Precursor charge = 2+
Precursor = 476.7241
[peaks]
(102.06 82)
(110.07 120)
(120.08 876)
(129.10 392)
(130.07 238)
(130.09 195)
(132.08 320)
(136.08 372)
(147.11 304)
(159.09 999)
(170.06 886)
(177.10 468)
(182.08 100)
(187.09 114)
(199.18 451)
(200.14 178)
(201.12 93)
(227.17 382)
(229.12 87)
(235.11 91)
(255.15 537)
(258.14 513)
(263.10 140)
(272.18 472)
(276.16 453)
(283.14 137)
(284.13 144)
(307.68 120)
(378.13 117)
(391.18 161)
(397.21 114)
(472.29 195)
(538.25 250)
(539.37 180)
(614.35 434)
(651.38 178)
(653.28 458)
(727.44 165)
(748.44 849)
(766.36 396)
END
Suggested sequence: WLDFDEK (99%)
Modifications: none | Error: -0.2 ppm | Matched intensity: 44% | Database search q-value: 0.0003 | From protein: Kelch-like protein 31 (klhl31, Q6Q7X9) | Protein positions: 241-247 | Organism: Danio rerio | Observed mass: 951.434 Da | Residues whose order the peaks leave open: none
Peak assignments:
y1 147.11
y2 276.16
y3 391.18
y4 538.25
y5 653.28
y6 766.36
y1-H2O 129.10
y1-NH3 130.09
y2-H2O 258.14
a2 272.18
DFD internal 378.13
Imm-E 102.06
Imm-F 120.08
Imm-W 159.09

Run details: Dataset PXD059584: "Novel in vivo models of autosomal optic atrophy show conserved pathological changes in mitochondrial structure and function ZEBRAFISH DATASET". The biological material was derived from Danio rerio. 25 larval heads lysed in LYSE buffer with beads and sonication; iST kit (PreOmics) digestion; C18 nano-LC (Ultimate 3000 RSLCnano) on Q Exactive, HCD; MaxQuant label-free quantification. The sample: material: larval heads. Enzyme used for proteolysis: trypsin. What were the spectra measured on? Q Exactive. Processing: isotope clusters collapsed and converted to charge 1; other peaks left as measured.